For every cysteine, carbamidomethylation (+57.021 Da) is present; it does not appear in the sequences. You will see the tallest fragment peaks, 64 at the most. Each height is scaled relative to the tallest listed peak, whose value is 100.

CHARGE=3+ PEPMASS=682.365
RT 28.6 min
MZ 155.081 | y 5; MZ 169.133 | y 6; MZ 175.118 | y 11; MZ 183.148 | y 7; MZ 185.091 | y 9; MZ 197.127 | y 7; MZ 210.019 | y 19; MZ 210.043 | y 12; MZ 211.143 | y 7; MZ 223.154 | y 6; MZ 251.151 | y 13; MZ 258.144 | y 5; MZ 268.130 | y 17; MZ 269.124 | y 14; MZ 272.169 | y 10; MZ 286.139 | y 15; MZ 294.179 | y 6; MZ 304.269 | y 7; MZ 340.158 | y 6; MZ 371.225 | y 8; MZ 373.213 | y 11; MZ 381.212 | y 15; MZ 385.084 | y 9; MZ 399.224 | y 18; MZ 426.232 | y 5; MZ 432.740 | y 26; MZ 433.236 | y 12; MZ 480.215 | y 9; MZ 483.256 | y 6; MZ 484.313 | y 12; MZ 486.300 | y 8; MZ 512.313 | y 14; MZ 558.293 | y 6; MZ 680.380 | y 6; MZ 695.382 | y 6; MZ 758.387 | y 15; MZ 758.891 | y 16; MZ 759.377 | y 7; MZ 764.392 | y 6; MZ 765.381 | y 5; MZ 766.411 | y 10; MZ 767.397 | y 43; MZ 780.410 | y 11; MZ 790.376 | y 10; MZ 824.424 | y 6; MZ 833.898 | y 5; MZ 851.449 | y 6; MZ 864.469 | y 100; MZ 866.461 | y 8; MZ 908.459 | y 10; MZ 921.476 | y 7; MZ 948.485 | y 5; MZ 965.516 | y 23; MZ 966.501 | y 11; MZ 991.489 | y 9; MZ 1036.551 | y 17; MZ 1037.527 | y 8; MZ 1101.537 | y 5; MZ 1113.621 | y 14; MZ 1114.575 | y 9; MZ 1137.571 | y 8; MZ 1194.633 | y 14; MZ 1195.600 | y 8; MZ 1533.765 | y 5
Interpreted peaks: 175.118 [y1]; 272.169 [y2]; 373.213 [y3]; 486.300 [y4]; 680.380 [y6]; 864.469 [y8]; 432.740 [y8++]; 965.516 [y9]; 483.256 [y9++]; 1036.551 [y10]; 1194.633 [y12]; 1533.765 [y16]; 767.397 [y16++]; 966.501 [y20++]; 211.143 [b2]; 399.224 [b4]; 512.313 [b5]; 780.410 [b8]; 851.449 [b9]; 948.485 [y9-NH3]; 758.387 [y16-H2O++]; 758.891 [y16-NH3++]; 381.212 [b4-H2O]; 183.148 [a2]; 371.225 [a4]; 484.313 [a5]; 155.081 [internal PG]; 185.091 [internal PS]; 223.154 [internal HL-CO]; 251.151 [internal HL]; 268.130 [internal PST-H2O]; 269.124 [internal PGN]; 286.139 [internal PST]; 340.158 [internal PGNA]
Peptide: IPSTLPGNAGTATPSGHLTPR
P(correct): 99%
Mods: none
Monoisotopic mass: 2044.0702 Da
Share of listed intensity explained: 68%
From protein: PSP protein (TGGT1_314740, S7UMG6)
Location: 604-624
Species: Toxoplasma gondii
Precursor neutral mass: 2044.073 Da

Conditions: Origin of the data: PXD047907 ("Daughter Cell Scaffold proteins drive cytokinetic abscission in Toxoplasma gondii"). Species: Toxoplasma gondii GT1. Recorded for this sample: material: tachyzoites. Digest: trypsin. The experiment used Q Exactive as its mass spectrometer.